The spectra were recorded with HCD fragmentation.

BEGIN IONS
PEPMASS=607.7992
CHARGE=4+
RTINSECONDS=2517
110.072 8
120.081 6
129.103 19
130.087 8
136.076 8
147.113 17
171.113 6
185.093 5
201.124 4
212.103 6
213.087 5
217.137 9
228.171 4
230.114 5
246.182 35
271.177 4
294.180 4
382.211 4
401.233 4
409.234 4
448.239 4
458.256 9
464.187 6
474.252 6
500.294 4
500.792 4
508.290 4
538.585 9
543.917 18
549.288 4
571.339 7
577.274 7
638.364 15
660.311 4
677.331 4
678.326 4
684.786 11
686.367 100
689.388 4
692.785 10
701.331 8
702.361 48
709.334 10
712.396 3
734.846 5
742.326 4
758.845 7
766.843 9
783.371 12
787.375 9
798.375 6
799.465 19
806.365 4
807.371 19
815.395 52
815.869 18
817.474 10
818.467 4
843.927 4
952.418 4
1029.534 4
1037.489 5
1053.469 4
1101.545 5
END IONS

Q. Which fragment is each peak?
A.
147.113: y1 +K
246.182: y2 +V
448.239: y4 +SD
952.418: y8
1053.469: y9 +T
709.334: y13^2
766.843: y14^2 +D
543.917: y15^3 +P
401.233: b3 +RIM
458.256: b4 +G
571.339: b5 +L
686.367: b6 +D
129.103: y1-H2O
130.087: y1-NH3
228.171: y2-H2O
577.274: y5-H2O
677.331: y13-CH4SO^2
734.846: y14-CH4SO^2
806.365: y15-H2O^2
171.113: int GL
185.093: int PD-CO
213.087: int PD
464.187: int PDGGH
110.072: immonium H
136.076: immonium Y

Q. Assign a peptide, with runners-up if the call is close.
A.
1. RIMGLDLPDGGHLTHGYM[Oxidation]SDVK	0.99

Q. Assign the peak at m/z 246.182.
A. The signal at m/z 246.182 corresponds to y2, namely the last 2 residues (VK), charge 1+.

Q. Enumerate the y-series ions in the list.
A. y1, y2, y4, y8, y9, y13, y14 and y15.

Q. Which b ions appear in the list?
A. b3, b4, b5 and b6.